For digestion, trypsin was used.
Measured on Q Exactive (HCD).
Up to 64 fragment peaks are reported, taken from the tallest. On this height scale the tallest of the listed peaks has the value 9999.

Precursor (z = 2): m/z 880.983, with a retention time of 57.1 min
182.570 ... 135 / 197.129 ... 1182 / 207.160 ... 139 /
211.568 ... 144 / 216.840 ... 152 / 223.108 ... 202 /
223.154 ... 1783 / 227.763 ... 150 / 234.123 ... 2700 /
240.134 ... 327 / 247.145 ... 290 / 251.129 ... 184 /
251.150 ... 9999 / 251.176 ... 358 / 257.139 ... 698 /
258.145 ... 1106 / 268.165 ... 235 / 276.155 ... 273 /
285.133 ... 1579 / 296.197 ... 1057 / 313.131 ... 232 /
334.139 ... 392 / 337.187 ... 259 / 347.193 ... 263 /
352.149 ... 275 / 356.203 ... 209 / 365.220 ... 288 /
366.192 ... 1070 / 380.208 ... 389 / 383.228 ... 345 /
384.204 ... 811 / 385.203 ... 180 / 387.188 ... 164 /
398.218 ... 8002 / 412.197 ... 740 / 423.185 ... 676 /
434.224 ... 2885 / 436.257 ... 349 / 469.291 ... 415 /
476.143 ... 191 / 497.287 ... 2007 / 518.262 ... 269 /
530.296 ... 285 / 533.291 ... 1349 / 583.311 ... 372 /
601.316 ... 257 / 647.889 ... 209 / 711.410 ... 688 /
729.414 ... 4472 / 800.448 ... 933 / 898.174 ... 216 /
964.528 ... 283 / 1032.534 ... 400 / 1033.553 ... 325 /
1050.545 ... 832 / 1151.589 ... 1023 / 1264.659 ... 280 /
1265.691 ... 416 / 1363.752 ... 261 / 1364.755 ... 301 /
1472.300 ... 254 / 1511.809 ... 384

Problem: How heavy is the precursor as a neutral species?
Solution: Result 1759.951 Da; calc: (m/z − 1.00728) × 2.

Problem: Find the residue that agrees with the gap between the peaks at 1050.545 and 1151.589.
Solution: The observed gap, 101.044, agrees with the residue mass of threonine (T), 101.048.

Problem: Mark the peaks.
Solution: 276.16 [y2]; 347.19 [y3]; 434.22 [y4]; 533.29 [y5]; 729.41 [y7]; 800.45 [y8]; 1050.55 [y10]; 1151.59 [y11]; 1363.75 [y13]; 251.15 [b2]; 398.22 [b3]; 497.29 [b4]; 711.41 [b6]; 258.15 [y2-H2O]; 380.21 [b3-H2O]; 223.15 [a2]; 469.29 [a4]; 197.13 [int PV]; 247.15 [int FV]; 257.14 [int HF-CO]; 268.17 [int APV]; 285.13 [int HF]; 296.20 [int PVV]; 334.14 [int TSY-H2O]; 352.15 [int TSY]; 383.23 [int PVVS]; 384.20 [int HFV]; 387.19 [int VSAE]; 423.19 [int TSYA]; 583.31 [int PVVSAE]; 1364.76 [y13 iso1]

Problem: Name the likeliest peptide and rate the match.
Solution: IHFVLTSYAPVVSAEK [0.99]

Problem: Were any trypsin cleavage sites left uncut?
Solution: No, none.

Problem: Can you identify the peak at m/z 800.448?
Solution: m/z 800.448: y8, the last 8 residues (APVVSAEK), charge 1+.